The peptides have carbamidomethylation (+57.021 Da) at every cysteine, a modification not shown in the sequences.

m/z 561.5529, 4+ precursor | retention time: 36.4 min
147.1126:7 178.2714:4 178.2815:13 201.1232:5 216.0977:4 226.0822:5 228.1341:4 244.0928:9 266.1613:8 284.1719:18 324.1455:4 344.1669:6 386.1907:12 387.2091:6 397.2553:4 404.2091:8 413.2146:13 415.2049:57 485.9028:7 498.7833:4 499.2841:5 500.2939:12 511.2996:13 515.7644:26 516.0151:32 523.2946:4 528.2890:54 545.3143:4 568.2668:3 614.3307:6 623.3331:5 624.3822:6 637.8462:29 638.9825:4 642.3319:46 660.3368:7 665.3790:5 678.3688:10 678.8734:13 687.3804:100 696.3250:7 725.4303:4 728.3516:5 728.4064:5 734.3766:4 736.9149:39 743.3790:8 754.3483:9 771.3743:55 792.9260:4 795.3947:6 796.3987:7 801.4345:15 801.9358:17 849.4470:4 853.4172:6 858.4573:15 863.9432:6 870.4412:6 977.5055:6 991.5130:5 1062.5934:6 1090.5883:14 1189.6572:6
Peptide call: [+43.0058]-GRSAINEVVTREYTINIHK
Match probability: 85%
Lower-ranked matches: n/a
Modified residues: carbamylation on the N-terminus
Elemental formula: C96H159N31O31
Precursor mass error: +0.3 ppm
Intensity explained: 73%
Bond coverage: 13 of 18
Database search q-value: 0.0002
Measured neutral mass: 2242.182 Da
Order not fixed by the main ion series: G1-S3, T10-Y13
Matched peaks: 687.3804 (y(11)++), 415.2049 (b(4)), 771.3743 (b(7)), 528.2890 (b(5)), 642.3319 (b(6)), 736.9149 (y(12)++), 637.8462 (y(10)++), 284.1719 (y(2)), 801.9358 (y(13)++ M+1), 801.4345 (y(13)++), 858.4573 (y(14)++), 678.8734 (y(11)-NH3++), 511.2996 (y(4)), 500.2939 (a(5)), 386.1907 (b(7)++), 678.3688 (y(11)-H2O++), 754.3483 (b(7)-NH3), 244.0928 (int NE), 266.1613 (y(2)-H2O), 743.3790 (a(7)), 147.1126 (y(1)), 853.4172 (b(8)-NH3), 870.4412 (b(8)), 387.2091 (a(4)), 344.1669 (b(3)), 624.3822 (y(5)), 201.1232 (int VT), 226.0822 (int NE-H2O), 728.4064 (y(12)-NH3++), 216.0977 (int NE-CO), 792.9260 (y(13)-NH3++), 725.4303 (y(6)), 228.1341 (int IN), 849.4470 (y(14)-H2O++), 397.2553 (y(3))

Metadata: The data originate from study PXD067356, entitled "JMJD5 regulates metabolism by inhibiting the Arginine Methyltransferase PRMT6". Species listed for the study: Homo sapiens and Mus musculus. The sample: genotype: JMJD5 wild type. Peptides were generated by digestion with trypsin. The measurements used Orbitrap Fusion Lumos as the mass spectrometer and HCD for fragmentation.